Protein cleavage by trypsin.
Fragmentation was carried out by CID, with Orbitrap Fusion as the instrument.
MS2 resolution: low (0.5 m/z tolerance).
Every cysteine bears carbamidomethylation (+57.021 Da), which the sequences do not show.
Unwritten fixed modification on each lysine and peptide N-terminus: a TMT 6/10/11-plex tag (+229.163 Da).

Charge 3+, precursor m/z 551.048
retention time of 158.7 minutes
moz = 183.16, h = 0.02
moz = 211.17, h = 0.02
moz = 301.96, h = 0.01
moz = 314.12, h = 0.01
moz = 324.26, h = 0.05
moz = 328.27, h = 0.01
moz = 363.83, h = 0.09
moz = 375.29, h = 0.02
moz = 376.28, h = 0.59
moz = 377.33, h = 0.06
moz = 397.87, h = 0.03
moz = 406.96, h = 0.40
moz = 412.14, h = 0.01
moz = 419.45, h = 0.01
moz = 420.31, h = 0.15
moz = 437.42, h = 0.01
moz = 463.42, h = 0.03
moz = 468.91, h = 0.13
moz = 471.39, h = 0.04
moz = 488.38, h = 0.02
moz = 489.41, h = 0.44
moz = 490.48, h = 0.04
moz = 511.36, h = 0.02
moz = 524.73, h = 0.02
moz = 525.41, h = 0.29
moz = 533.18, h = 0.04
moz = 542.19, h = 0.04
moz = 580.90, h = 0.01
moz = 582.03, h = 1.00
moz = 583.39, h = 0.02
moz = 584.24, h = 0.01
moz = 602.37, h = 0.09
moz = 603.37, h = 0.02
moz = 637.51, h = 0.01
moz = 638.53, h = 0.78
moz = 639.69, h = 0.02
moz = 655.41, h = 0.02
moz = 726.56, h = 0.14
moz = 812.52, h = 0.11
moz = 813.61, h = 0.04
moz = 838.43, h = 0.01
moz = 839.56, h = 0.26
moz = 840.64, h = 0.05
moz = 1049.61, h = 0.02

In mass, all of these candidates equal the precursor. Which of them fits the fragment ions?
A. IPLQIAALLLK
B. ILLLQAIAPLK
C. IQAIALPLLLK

C.

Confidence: very high, 99%
Peak assignments: 363.83 (b5^2+); 376.28 (y1); 377.33 (y1 13C); 397.87 (y5-H2O^2+); 406.96 (y5^2+); 420.31 (b6^2+); 463.42 (y6^2+); 468.91 (b7^2+); 489.41 (y2); 490.48 (y2 13C); 525.41 (b8^2+ or b3-NH3); 542.19 (b3); 582.03 (b9^2+); 602.37 (y3); 603.37 (y3 13C); 638.53 (b10^2+); 655.41 (b4); 726.56 (b5); 812.52 (y5); 813.61 (y5 13C); 839.56 (b6); 840.64 (b6 13C)